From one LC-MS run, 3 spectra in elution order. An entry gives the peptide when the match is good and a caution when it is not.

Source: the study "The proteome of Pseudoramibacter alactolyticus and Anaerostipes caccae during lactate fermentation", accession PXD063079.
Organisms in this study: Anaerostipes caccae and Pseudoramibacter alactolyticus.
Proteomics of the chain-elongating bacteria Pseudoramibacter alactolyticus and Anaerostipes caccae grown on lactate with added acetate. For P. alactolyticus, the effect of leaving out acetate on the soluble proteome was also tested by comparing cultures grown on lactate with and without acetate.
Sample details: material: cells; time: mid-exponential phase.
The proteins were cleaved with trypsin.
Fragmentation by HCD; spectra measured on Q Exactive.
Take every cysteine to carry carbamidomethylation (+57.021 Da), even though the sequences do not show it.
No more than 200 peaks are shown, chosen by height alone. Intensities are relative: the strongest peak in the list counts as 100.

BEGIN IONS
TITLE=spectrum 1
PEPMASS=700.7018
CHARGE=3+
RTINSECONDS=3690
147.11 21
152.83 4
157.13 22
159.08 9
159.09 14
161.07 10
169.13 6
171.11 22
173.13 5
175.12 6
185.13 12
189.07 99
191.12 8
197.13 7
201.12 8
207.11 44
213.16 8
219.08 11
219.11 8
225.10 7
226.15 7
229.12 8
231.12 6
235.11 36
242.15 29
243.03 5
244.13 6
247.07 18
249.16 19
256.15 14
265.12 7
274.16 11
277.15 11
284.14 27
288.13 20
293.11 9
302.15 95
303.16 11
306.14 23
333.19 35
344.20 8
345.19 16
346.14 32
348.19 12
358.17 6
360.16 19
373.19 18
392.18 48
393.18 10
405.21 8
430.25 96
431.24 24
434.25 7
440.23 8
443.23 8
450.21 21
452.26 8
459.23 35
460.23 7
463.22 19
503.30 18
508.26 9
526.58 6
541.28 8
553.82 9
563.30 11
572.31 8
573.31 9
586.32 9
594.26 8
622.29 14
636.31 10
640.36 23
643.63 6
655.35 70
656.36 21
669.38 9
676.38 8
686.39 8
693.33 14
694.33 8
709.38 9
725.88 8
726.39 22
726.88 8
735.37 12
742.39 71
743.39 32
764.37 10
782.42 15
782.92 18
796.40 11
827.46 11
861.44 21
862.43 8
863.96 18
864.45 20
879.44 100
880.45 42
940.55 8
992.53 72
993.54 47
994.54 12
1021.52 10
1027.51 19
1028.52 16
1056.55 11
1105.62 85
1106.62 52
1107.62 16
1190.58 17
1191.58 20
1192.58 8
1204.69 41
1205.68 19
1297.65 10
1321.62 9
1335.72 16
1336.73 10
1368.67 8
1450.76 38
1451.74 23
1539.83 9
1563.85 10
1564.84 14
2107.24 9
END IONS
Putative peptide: MGLAYLDMVIIHSPQPWK selected as M+1
Conf.: 99%
Elemental formula: C98H151N23O24S2 | Organism: Pseudoramibacter alactolyticus | Measured neutral mass: 2099.084 Da (M+1 peak) | Stretches of unproven order: M1-G2, P14-Q15
Peak assignments:
y1	147.11
int(LA-28)	157.13
immonium W	159.09
a2	161.07
int(GL)	171.11
int(LA)	185.13
b2	189.07
int(LD-28)	201.12
y3-17^2+	207.11
int(VI)	213.16
int(DM-28)	219.08
int(HS)	225.10
int(LD)	229.12
int(MV)	231.12
int(AY)	235.11
int(GLA)	242.15
int(DM)	247.07
int(YL-28)	249.16
a3	274.16
int(YL)	277.15
b3-18	284.14
b3	302.15
b3 isotope	303.16
y2	333.19
int(MVI)	344.20
a4	345.19
int(DMV)	346.14
int(LAY)	348.19
int(LDM)	360.16
b4	373.19
int(YLD)	392.18
int(YLD) isotope	393.18
int(GLAY)	405.21
y3	430.25
y3 isotope	431.24
y7^2+	440.23
int(HSPQ)	450.21
int(LDMV)	459.23
int(LDMV) isotope	460.23
int(AYLD)	463.22
y4-17	541.28
y5	655.35
y5 isotope	656.36
y12^2+	725.88
y12^2+ isotope	726.39
y12^2+ 2nd isotope	726.88
y6	742.39
y6 isotope	743.39
b7	764.37
y13^2+	782.42
y13^2+ isotope	782.92
y7-18	861.44
y14^2+	863.96
y7	879.44
y7 isotope	880.45
y8	992.53
y8 isotope	993.54
y8 2nd isotope	994.54
y9	1105.62
y9 isotope	1106.62
y9 2nd isotope	1107.62
y10	1204.69
y10 isotope	1205.68
y11	1335.72
y11 isotope	1336.73
y12	1450.76
y13	1563.85
y13 isotope	1564.84

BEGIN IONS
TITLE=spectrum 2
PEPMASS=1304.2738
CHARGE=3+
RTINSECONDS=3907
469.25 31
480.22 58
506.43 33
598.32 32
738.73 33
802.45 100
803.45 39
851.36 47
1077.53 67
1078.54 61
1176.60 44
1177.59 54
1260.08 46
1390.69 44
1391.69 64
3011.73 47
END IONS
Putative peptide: AAAEHGADQLIVVDGPEYAHFTTDAYAN(deam)AICEM(ox)LTK selected as M+1
Conf.: 25%
Competing matches: AAAEHGADQLIVVDGPEYAHFTTDAYANAICEM(ox)LTK selected as M+2, probability 25%
Measured neutral mass: 3909.800 Da (M+1 peak)
Peak assignments under the best match:
b5	480.22
b9	851.36
b11	1077.53
b11 isotope	1078.54
b12	1176.60
b12 isotope	1177.59
b14	1390.69
b14 isotope	1391.69

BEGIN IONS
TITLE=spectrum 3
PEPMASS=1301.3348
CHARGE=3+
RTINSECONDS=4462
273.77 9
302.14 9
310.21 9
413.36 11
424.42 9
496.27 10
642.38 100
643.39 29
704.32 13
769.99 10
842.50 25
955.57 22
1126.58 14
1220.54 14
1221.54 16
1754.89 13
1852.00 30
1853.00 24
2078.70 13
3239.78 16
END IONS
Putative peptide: KEVVSVSLDEEVVDPDDIEM(ox)LEDLIVAATNEALRK selected as M+2
Conf.: 50%
Competing matches: KEVVSVSLDEEVVDP(ox)DDIEMLEDLIVAATNEALRK selected as M+2, probability 5%
Measured neutral mass: 3900.983 Da (M+2 peak)
Peak assignments under the best match:
b6	642.38
b6 isotope	643.39
b8	842.50